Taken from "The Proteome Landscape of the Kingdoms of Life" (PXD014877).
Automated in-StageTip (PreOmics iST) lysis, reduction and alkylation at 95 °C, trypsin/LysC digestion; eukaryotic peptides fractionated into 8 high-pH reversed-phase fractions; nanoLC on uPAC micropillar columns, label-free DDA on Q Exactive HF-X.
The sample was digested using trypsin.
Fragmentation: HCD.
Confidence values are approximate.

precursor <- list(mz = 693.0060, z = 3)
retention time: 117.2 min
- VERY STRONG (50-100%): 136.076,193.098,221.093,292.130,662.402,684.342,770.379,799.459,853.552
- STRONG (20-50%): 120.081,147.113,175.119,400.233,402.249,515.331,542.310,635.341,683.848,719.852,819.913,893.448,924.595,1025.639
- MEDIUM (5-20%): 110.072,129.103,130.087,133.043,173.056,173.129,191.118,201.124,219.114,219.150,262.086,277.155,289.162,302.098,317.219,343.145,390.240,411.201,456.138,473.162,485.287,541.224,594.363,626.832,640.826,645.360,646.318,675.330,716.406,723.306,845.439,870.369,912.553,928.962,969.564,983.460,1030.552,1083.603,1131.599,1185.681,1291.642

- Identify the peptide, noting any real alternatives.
  GYAFVTFC(+57.02)TK(+57.02)EAAQEAVK 90%

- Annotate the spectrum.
  147.113 (y1+) | 317.219 (y3+) | 645.360 (y6+) | 845.439 (y8+) | 1030.552 (y9+) | 1131.599 (y10+) | 1291.642 (y11+) | 646.318 (y11++) | 719.852 (y12++) | 770.379 (y13++) | 819.913 (y14++) | 893.448 (y15++) | 928.962 (y16++) | 221.093 (b2+) | 292.130 (b3+) | 129.103 (y1-H2O+) | 130.087 (y1-NH3+) | 193.098 (a2+) | 173.129 (int(VT-CO)) | 191.118 (int(AF-CO)) | 201.124 (int(VT)) | 219.114 (int(AF)) | 262.086 (int(C(+57.02)T)) | 120.081 (F immonium) | 133.043 (C(cam) immonium) | 136.076 (Y immonium)

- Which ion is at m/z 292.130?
  At m/z 292.130: b3+, corresponding to the first 3 residues (GYA), charge 1+.

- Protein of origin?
  Heterogeneous nuclear ribonucleoprotein Q (SYNCRIP, O60506, Homo sapiens), residues 204 to 221; it is shared, with other genes numbering 9.

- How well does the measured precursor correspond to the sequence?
  Error -1.2 ppm vs. calculated m/z 693.0068.